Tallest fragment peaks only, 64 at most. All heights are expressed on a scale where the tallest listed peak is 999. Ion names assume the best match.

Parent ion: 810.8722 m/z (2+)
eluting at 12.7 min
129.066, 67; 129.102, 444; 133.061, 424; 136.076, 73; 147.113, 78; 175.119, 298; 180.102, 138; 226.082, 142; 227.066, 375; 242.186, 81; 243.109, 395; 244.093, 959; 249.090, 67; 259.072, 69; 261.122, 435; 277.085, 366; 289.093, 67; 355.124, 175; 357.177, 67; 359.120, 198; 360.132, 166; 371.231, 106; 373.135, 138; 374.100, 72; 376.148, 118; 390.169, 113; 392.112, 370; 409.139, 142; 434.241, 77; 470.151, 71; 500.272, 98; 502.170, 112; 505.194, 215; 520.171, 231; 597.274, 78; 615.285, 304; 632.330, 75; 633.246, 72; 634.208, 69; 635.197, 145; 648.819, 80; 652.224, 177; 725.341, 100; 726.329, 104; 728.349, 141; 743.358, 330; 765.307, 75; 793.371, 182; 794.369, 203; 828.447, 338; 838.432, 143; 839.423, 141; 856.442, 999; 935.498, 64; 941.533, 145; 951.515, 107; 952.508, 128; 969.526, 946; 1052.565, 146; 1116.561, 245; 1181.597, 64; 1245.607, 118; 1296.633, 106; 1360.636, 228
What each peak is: 133.061 (y(1)+); 261.122 (y(2)+); 376.148 (y(3)+); 505.194 (y(4)+); 652.224 (y(5)+); 765.307 (y(6)+); 242.186 (b(2)+); 371.231 (b(3)+); 500.272 (b(4)+); 743.358 (b(6)+); 856.442 (b(7)+); 969.526 (b(8)+); 1116.561 (b(9)+); 1245.607 (b(10)+); 1360.636 (b(11)+); 243.109 (y(2)-H2O+); 244.093 (y(2)-NH3+); 359.120 (y(3)-NH3+); 634.208 (y(5)-H2O+); 635.197 (y(5)-NH3+); 725.341 (b(6)-H2O+); 726.329 (b(6)-NH3+); 838.432 (b(7)-H2O+); 839.423 (b(7)-NH3+); 951.515 (b(8)-H2O+); 952.508 (b(8)-NH3+); 1052.565 (b(9)-CH4SO+); 1296.633 (b(11)-CH4SO+); 828.447 (a(7)+); 941.533 (a(8)+); 249.090 (int M[Oxidation]E-CO); 277.085 (int M[Oxidation]E); 355.124 (int EDQ-H2O); 357.177 (int DQI); 373.135 (int EDQ); 374.100 (int M[Oxidation]ED-H2O); 390.169 (int IM[Oxidation]E); 392.112 (int M[Oxidation]ED); 520.171 (int M[Oxidation]EDQ)
Assignment: KLEEDQIIM[Oxidation]EDQN, very high
Theoretical neutral mass: 1619.7349 Da
Error: -3.1 ppm
Share of listed intensity explained: 72%
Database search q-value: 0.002
Specificity: one end was not made by the enzyme
Residues whose order the peaks leave open: K1-L2, D5-Q6

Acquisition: Sample details: strain: H9c2. Digestion protease: trypsin. The method of fragmentation was HCD.